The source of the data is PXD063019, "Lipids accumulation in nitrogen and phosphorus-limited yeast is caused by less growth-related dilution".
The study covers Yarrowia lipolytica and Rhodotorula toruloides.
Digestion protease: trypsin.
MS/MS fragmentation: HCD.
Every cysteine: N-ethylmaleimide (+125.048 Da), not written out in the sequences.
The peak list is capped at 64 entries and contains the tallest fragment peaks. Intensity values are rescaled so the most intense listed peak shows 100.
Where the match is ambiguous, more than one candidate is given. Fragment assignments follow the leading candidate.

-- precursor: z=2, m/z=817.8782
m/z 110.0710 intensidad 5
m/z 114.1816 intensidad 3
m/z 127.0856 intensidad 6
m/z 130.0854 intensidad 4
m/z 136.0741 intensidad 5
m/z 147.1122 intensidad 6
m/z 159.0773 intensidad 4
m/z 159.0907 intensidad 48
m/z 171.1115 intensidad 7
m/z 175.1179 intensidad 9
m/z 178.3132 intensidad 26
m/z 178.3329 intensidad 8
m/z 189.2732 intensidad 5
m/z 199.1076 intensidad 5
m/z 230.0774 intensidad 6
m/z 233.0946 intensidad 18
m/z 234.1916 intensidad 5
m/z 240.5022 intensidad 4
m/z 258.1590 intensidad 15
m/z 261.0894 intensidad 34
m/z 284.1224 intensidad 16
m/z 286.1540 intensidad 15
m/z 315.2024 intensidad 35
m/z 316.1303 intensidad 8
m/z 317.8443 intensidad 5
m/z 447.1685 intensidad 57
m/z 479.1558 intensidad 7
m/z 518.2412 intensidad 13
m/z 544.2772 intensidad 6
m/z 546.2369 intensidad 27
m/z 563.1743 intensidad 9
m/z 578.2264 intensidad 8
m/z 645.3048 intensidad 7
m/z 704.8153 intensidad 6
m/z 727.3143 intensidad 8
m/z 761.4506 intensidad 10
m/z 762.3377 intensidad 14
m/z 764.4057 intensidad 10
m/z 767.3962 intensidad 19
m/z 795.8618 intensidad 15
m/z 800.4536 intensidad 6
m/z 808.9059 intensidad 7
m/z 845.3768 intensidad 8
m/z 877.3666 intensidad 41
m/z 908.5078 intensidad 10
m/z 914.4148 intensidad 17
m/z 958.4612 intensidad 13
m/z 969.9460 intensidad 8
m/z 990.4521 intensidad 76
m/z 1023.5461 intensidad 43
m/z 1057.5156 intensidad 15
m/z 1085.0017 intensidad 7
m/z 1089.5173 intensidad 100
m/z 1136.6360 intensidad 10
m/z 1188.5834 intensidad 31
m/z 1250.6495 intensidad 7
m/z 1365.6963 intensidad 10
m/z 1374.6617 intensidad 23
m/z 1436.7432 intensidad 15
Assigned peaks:
mz,ion
130.0854,y1-NH3
147.1122,y1
159.0907,imm W
230.0774,ND internal
233.0946,a2
258.1590,WV-CO internal
261.0894,b2
284.1224,DPA internal
286.1540,WV internal
315.2024,y3
316.1303,EW internal
447.1685,b3
518.2412,a4
546.2369,b4
563.1743,DW[Dioxidation]ND internal
645.3048,b5
762.3377,y6
877.3666,y7
990.4521,y8
1089.5173,y9
1188.5834,y10
1374.6617,y11
Ranked matches:
- MEWVVIDW[Dioxidation]NDPAK	0.90
Elemental formula: C74H107N17O23S | Precursor error: -1.7 ppm | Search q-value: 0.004 | Measured neutral mass: 1633.742 Da